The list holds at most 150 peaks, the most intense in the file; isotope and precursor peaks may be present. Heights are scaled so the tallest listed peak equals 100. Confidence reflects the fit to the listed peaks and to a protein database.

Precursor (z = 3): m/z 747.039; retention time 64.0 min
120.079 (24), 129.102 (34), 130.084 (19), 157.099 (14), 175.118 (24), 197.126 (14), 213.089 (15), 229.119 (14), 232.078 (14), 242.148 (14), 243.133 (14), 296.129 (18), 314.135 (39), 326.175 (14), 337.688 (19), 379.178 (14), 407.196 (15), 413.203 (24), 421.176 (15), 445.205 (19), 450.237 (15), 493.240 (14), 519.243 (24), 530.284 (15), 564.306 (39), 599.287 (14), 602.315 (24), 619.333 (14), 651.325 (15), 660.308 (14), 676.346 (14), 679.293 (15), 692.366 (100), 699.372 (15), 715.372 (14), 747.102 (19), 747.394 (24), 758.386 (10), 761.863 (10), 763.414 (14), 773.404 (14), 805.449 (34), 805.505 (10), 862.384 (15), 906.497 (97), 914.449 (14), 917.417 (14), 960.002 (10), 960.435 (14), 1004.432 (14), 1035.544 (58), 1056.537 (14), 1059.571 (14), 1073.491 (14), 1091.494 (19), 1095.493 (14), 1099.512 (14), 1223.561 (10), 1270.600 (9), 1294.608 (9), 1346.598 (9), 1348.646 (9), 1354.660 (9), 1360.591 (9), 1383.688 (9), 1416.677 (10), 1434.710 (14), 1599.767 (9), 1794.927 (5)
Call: SPEVSKDSSSSLETIQEFIR
P(correct): 0.99
Formula: C95H155N25O37 | Monoisotopic mass: 2238.1016 Da | Bond coverage: 11 of 19
Fragment ions: imm F 120.079, a2 157.099, y1 175.118, internal EV 229.119, internal IQ 242.148, internal LE 243.133, b3-H2O 296.129, b3 314.135, y5-H2O++ 337.688, b4 413.203, y4 564.306, y5 692.366, y6 805.449, y7 906.497, b9 917.417, b10 1004.432, y8 1035.544, b11 1091.494

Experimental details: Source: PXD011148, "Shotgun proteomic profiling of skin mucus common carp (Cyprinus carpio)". Material from Cyprinus carpio was analysed. The study examines how common carp skin mucus proteins change after exposure to the ciliate parasite Ichthyophthirius multifiliis. Fish were exposed by cohabitation with naturally infected gourami, and their skin mucus was sampled at 1 and 9 days post-exposure, alongside non-exposed controls (3 fish per group). Recorded for this sample: material: skin mucus; treatment: Ichthyophthirius multifiliis exposure by cohabitation; time: 1 day post-exposure; group: exposed 1 day. The peptides come from proteins digested with trypsin. These spectra were measured on TripleTOF 5600.